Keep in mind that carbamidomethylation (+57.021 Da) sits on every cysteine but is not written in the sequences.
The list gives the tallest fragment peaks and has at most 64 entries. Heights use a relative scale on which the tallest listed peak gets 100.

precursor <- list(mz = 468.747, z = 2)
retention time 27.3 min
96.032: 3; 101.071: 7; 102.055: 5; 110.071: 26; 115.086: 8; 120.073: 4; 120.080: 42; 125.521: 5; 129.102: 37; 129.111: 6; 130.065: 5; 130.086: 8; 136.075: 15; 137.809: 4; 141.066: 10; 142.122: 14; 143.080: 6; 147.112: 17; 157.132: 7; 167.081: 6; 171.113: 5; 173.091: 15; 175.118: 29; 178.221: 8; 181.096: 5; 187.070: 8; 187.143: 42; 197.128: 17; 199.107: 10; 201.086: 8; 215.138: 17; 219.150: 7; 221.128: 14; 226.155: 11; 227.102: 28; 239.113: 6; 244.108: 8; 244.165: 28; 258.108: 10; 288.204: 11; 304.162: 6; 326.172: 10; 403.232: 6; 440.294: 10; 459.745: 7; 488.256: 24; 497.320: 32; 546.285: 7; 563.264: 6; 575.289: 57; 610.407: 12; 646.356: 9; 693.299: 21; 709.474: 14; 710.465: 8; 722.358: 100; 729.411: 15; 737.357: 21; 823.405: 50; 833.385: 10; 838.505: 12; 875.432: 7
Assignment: ITFSGQQR (firm)
PTMs: none
Bond coverage: 5 of 7
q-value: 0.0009
Protein: Sortilin-related receptor (SORL1, Q92673)
Protein positions: 946-953
Taxon: Homo sapiens
Order taken from the database: G5-Q7
What each peak is: 101.071 is imm Q, 120.080 is imm F, 175.118 is y1, 187.143 is a2, 197.128 is b2-H2O, 215.138 is b2, 459.745 is p-H2O++, 488.256 is y4, 575.289 is y5, 722.358 is y6, 823.405 is y7

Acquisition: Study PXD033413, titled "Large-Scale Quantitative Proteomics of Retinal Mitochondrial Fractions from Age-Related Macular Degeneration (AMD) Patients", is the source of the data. Organism: Homo sapiens. Experimental condition: material: retinal pigment epithelium, organelle-enriched fraction; clinical group: early AMD (Minnesota Grading System stage 2). Proteins were proteolysed with trypsin. MS used: Orbitrap Fusion Lumos.